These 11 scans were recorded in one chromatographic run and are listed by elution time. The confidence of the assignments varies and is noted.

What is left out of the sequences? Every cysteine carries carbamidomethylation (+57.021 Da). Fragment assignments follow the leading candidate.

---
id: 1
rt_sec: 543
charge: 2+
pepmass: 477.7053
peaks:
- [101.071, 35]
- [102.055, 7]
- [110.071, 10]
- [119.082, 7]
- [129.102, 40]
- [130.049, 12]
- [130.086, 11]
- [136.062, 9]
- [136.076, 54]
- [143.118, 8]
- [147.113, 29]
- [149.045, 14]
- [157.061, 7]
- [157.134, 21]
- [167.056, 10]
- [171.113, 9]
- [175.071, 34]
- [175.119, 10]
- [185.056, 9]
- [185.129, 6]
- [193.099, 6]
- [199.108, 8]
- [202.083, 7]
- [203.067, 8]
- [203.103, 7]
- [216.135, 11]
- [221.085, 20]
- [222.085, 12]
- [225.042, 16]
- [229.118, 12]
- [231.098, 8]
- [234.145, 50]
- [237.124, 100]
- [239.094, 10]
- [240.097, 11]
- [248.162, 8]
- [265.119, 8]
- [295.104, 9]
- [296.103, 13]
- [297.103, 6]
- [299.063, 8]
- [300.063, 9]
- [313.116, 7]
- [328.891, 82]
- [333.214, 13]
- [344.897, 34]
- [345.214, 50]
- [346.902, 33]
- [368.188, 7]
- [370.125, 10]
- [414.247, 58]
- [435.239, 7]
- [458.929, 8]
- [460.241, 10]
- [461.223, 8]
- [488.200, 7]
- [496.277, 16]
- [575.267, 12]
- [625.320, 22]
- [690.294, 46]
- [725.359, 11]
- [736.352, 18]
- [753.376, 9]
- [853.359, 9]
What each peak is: y1 at 147.113 | y2 at 248.162 | y3 at 345.214 | y4 at 460.241 | y5 at 575.267 | y6 at 690.294 | y7 at 853.359 | b2 at 265.119 | y1-18 at 129.102 | y1-17 at 130.086 | a2 at 237.124 | imm Y at 136.076
Proposed sequence: TYDDDPTK
Reliability: confident, 99%
Runners-up: none found
Elemental formula: C40H59N9O18
From protein: L-cystine-binding protein TcyJ (tcyJ, P0AEM9)
Protein positions: 175-182
Residues the ladder does not order: none
Likely also present: DSQEYVSK (2+), giving b2 at 203.067 | y2 at 234.145 | y3 at 333.214 | y4 at 496.277 | y5 at 625.320 | y6 at 753.376

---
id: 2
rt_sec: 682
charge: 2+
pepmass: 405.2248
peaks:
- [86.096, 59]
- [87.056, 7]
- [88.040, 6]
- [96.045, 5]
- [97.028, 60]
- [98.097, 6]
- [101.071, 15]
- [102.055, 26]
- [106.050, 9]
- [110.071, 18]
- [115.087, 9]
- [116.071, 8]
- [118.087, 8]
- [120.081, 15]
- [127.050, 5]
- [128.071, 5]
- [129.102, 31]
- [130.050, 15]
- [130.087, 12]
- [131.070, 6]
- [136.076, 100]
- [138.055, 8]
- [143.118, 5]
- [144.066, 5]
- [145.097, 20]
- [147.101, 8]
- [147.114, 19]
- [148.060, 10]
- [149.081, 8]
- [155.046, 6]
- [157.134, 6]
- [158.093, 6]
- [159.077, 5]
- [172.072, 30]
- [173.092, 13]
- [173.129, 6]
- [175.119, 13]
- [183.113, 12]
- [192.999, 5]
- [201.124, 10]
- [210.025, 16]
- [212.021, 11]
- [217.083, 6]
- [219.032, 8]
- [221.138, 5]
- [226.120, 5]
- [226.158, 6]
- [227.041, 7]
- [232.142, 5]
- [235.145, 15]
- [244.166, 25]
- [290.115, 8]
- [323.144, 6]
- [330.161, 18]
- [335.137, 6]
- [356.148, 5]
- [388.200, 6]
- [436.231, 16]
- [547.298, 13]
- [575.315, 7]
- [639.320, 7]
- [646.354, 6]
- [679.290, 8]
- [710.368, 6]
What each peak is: no assignments
Proposed sequence: unknown

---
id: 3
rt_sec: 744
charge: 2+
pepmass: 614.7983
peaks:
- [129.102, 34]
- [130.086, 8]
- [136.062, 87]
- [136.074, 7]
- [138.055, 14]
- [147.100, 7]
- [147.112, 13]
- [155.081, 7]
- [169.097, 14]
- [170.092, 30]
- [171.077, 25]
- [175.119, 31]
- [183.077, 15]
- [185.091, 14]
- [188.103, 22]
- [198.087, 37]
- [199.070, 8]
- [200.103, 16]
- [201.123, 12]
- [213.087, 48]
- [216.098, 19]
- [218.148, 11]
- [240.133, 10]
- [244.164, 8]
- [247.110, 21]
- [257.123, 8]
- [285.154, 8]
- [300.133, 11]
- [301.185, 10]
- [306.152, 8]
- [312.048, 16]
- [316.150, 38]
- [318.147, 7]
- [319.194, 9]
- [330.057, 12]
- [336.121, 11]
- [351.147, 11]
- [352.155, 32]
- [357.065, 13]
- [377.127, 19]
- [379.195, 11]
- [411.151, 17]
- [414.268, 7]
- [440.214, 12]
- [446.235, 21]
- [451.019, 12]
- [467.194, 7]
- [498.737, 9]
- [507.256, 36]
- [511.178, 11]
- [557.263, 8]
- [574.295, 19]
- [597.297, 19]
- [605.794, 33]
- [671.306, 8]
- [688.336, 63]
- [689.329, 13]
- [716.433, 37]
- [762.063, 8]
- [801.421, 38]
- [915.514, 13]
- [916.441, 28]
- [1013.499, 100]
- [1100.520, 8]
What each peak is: y1 at 175.119 | y4 at 446.235 | y5 at 574.295 | y6 at 688.336 | y7 at 801.421 | y8 at 916.441 | y9 at 1013.499 | y9(2+) at 507.256 | b2 at 216.098 | y5-17 at 557.263 | y6-17 at 671.306 | y9-17(2+) at 498.737 | b2-18 at 198.087 | b2-17 at 199.070 | b4-17 at 411.151 | a2 at 188.103 | a3 at 285.154 | prec-18(2+) at 605.794 | SP internal at 185.091 | PD internal at 213.087 | PDIN internal at 440.214
Proposed sequence: QSPDINQGVDR
Reliability: confident, 99%
Runners-up: none found
Elemental formula: C49H81N17O20
From protein: S-adenosylmethionine synthase (metK, P0A819)
Protein positions: 99-109
Residues the ladder does not order: Q1-S2, G8-D10

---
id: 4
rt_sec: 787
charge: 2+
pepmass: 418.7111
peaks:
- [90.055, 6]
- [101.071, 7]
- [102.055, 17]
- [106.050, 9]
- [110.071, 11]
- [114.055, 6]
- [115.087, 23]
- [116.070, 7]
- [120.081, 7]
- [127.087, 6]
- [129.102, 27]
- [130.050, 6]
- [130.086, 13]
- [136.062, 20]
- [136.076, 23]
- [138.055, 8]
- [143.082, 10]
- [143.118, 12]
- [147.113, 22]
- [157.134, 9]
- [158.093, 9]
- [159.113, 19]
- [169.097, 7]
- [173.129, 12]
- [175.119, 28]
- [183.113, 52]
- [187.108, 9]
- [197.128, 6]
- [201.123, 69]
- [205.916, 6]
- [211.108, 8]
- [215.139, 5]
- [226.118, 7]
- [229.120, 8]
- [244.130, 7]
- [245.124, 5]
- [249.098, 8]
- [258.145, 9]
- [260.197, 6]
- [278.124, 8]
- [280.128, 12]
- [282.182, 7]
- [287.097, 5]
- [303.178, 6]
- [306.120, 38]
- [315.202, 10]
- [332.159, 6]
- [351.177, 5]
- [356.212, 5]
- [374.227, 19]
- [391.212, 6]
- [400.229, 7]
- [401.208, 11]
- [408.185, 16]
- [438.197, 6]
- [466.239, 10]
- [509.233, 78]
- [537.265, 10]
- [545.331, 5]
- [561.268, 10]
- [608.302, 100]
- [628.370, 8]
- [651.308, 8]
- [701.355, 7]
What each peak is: y1 at 147.113 | y6 at 608.302 | b2 at 229.120 | b4 at 401.208 | y1-18 at 129.102 | y1-17 at 130.086 | b2-18 at 211.108 | a1 at 102.055 | a2 at 201.123 | TAA-18 internal at 226.118 | TAA internal at 244.130
Proposed sequence: EVTAAM[Oxidation]AK
Reliability: fairly confident, 90%
Runners-up: none found
Elemental formula: C34H61N9O13S
Residues the ladder does not order: E1-V2, T3-A4, A5-A7

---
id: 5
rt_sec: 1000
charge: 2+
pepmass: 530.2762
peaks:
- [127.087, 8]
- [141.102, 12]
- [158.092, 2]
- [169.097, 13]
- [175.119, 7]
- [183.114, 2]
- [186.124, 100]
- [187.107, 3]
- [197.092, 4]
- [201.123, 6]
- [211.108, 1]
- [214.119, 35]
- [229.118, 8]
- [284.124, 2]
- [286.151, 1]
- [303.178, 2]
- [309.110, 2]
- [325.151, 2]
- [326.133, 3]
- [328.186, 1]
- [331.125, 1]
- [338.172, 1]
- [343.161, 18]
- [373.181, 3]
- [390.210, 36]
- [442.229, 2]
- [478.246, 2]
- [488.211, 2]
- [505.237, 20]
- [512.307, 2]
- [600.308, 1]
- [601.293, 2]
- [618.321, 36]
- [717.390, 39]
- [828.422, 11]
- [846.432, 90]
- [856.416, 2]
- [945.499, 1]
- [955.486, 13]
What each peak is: y1 at 175.119 | y3 at 303.178 | y4 at 390.210 | y5 at 505.237 | y6 at 618.321 | y7 at 717.390 | y8 at 846.432 | y9 at 945.499 | b2 at 214.119 | b3 at 343.161 | b4 at 442.229 | y1-17 at 158.092 | y3-17 at 286.151 | y4-17 at 373.181 | y5-17 at 488.211 | y6-18 at 600.308 | y6-17 at 601.293 | y8-18 at 828.422 | b2-17 at 197.092 | b3-18 at 325.151 | b3-17 at 326.133 | a2 at 186.124 | VE-28 internal at 201.123 | VE-18 internal at 211.108 | VE internal at 229.118 | VEV internal at 328.186 | DSGA internal at 331.125
Proposed sequence: NVEVLDSGAR
Reliability: confident, 99%
Runners-up: none found
Elemental formula: C43H74N14O17
From protein: Sulfate-binding protein (sbp, P0AG78)
Protein positions: 184-193
Residues the ladder does not order: G8-A9

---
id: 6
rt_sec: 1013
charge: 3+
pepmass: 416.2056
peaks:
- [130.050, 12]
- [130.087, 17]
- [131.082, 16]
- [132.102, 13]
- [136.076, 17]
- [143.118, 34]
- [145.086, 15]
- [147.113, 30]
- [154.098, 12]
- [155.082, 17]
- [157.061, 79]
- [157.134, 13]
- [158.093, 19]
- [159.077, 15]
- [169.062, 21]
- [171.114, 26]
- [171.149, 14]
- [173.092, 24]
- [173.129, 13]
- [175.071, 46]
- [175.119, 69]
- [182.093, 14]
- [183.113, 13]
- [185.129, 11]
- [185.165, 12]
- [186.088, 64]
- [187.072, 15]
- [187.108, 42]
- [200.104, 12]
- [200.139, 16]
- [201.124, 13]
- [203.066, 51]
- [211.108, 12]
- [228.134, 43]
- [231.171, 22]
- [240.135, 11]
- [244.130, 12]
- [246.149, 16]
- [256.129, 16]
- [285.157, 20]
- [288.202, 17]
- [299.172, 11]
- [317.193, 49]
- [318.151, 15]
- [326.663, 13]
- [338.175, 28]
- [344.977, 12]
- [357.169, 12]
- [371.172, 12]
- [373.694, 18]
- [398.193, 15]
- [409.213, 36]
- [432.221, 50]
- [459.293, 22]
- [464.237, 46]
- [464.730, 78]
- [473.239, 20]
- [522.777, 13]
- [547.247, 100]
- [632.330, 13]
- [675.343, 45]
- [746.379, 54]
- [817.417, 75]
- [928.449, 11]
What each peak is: y1 at 175.119 | y3 at 317.193 | y4 at 432.221 | y5 at 547.247 | y6 at 675.343 | y6(2+) at 338.175 | y7 at 746.379 | y7(2+) at 373.694 | y8 at 817.417 | y8(2+) at 409.213 | y9(2+) at 473.239 | y10(2+) at 522.777 | b2 at 203.066 | y1-17 at 158.093 | y9-17 at 928.449 | y9-18(2+) at 464.237 | y9-17(2+) at 464.730 | a2 at 175.071 | DA-28 internal at 159.077 | DA internal at 187.072 | QA internal at 200.104 | AK internal at 200.139 | VQ internal at 228.134 | KD internal at 244.130 | VQA internal at 299.172
Proposed sequence: SDVQAAKDDAAR
Reliability: confident, 99%
Runners-up: none found
Elemental formula: C49H83N17O21
From protein: Major outer membrane lipoprotein Lpp (lpp, P69778)
Protein positions: 53-64
Residues the ladder does not order: S1-D2

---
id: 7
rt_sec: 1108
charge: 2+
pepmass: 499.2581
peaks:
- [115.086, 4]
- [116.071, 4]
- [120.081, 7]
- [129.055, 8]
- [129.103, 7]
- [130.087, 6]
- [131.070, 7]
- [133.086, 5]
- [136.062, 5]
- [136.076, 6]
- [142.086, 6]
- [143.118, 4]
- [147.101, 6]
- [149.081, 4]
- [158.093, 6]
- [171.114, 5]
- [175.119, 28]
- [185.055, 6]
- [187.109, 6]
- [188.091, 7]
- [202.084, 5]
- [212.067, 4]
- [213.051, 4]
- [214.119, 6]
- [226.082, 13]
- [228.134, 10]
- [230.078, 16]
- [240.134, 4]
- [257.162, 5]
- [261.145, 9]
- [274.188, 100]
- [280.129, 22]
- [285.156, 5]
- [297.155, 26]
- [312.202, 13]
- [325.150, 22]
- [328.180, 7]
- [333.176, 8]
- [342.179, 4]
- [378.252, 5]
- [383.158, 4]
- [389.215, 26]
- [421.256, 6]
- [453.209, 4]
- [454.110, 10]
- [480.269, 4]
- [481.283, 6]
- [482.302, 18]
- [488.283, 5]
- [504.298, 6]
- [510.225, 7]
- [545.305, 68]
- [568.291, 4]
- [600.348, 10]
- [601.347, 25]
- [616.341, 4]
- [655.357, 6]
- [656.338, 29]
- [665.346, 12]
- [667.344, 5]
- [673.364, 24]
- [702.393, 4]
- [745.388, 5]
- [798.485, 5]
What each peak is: y1 at 175.119 | y2 at 274.188 | y3 at 389.215 | y4 at 488.283 | y5 at 545.305 | y6 at 673.364 | b2 at 226.082 | b3 at 325.150 | b4 at 453.209 | b5 at 510.225 | y1-17 at 158.093 | y2-17 at 257.162 | y6-18 at 655.357 | y6-17 at 656.338 | y6-18(2+) at 328.180 | a3 at 297.155 | NV internal at 214.119 | VQ internal at 228.134 | VQG internal at 285.156 | NVQ internal at 342.179
Proposed sequence: [Gln->pyro-Glu]-QNVQGVDVR
Reliability: confident, 99%
Runners-up: none found
Elemental formula: C41H68N14O15
From protein: L-cystine-binding protein TcyJ (tcyJ, P0AEM9)
Protein positions: 166-174
Residues the ladder does not order: Q1-N2

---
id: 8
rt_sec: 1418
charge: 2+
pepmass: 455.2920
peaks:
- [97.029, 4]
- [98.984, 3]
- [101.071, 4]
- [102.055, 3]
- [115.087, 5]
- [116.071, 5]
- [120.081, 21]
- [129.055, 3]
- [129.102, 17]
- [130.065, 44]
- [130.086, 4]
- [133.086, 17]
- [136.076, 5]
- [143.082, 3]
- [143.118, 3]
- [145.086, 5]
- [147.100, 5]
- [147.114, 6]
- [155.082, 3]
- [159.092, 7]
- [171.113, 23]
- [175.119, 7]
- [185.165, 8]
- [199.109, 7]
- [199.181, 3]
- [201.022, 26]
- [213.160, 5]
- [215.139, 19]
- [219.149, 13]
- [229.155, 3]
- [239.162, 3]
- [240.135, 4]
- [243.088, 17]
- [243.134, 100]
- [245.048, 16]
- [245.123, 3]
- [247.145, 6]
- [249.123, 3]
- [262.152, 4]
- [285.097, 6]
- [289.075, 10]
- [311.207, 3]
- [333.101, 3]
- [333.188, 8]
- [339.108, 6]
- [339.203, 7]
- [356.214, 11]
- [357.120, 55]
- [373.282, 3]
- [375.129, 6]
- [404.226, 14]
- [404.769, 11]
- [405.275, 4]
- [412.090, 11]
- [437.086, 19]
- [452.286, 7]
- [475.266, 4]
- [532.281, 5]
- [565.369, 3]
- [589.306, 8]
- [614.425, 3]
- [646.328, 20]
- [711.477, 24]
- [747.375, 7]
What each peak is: y1 at 147.114 | y3 at 373.282 | y6 at 614.425 | y7 at 711.477 | y8(2+) at 404.769 | b2 at 199.109 | y1-18 at 129.102 | y1-17 at 130.086 | a2 at 171.113
Proposed sequence: TPPAAVLLK
Reliability: fairly confident, 90%
Runners-up: none found
Elemental formula: C43H76N10O11
From protein: Large ribosomal subunit protein uL11 (rplK, P0A7J9)
Protein positions: 73-81
Residues the ladder does not order: A4-V6

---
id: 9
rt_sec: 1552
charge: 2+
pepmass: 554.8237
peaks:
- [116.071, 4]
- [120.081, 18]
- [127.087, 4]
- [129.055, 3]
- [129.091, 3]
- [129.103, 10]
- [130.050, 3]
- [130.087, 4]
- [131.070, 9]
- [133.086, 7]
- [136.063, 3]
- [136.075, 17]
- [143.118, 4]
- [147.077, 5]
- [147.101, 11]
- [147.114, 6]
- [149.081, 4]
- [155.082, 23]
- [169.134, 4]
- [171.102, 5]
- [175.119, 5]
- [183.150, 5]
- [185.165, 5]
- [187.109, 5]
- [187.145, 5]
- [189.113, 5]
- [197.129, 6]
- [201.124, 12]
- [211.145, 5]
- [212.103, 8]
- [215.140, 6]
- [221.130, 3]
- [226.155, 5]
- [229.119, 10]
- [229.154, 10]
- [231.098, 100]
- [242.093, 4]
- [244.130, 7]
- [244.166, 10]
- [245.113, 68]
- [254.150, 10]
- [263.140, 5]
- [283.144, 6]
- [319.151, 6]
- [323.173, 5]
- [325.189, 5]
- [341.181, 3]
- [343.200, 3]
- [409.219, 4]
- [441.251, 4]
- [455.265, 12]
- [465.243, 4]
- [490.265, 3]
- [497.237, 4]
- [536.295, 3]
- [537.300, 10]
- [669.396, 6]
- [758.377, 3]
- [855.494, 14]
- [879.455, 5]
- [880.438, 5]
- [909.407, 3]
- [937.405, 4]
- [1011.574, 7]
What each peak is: no assignments
Proposed sequence: no confident match

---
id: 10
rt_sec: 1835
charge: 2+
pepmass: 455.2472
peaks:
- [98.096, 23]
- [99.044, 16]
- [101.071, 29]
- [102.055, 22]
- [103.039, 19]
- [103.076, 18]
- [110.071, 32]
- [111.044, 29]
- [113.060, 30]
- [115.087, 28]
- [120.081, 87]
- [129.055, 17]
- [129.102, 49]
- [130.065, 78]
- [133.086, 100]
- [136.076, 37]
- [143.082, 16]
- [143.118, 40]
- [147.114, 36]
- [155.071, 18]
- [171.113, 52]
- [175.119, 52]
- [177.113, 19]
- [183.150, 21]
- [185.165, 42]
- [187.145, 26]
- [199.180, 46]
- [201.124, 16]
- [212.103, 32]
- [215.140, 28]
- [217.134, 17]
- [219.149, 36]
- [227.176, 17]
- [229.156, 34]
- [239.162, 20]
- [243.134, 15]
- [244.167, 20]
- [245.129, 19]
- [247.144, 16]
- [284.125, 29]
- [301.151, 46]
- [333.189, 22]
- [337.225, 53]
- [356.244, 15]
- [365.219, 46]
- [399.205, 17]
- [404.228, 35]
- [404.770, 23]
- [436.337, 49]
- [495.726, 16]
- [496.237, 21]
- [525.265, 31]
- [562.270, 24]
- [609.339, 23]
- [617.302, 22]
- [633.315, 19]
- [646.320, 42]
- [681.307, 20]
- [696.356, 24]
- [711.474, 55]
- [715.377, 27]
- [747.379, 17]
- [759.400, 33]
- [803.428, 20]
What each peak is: no assignments
Proposed sequence: no confident match

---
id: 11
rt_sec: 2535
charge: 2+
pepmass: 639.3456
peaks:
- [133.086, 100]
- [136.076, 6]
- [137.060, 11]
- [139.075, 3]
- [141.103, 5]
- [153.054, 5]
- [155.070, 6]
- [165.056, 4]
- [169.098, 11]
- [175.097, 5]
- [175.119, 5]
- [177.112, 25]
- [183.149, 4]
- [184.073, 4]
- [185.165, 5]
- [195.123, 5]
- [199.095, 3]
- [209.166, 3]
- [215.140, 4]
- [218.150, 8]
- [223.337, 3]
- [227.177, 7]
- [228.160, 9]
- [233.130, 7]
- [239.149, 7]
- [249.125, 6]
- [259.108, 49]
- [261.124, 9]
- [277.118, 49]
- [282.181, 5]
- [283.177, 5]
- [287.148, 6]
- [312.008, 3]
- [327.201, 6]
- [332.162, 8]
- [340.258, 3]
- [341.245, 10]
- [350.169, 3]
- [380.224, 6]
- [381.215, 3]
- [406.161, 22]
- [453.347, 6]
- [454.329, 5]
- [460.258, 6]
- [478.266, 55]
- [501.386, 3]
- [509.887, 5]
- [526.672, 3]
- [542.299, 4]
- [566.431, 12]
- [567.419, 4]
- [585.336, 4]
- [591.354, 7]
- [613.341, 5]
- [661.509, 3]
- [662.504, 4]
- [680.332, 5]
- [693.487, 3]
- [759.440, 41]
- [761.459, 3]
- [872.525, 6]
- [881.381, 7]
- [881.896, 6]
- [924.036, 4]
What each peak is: y2 at 218.150 | y3 at 381.215 | y4 at 478.266 | y5 at 591.354 | y7 at 759.440 | y7(2+) at 380.224 | y8 at 872.525 | b2 at 277.118 | b3 at 406.161 | y4-18 at 460.258 | b2-18 at 259.108 | a2 at 249.125 | LPA internal at 282.181 | PYA internal at 332.162 | PALPY internal at 542.299 | imm Y at 136.076
Proposed sequence: [Acetyl]-SFELPALPYAK
Reliability: confident, 99%
Runners-up: none found
Elemental formula: C62H92N12O17
From protein: Superoxide dismutase [Fe] (sodB, P0AGD5)
Protein positions: 2-12
Residues the ladder does not order: S1-F2, P5-A6, A10-K11

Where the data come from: Sampled organism(s): Escherichia coli. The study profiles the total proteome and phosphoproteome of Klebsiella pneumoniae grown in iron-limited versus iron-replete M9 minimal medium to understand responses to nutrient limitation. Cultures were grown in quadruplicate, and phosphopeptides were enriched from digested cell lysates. Recorded for this sample: strain: ATCC 700721; material: cells; treatment: iron replete (10 µM FeSO4); medium: M9 minimal medium; extract: phosphopeptide enrichment (TiO2). Enzymatic digestion was performed using trypsin. Acquired on Orbitrap Exploris 240 with HCD.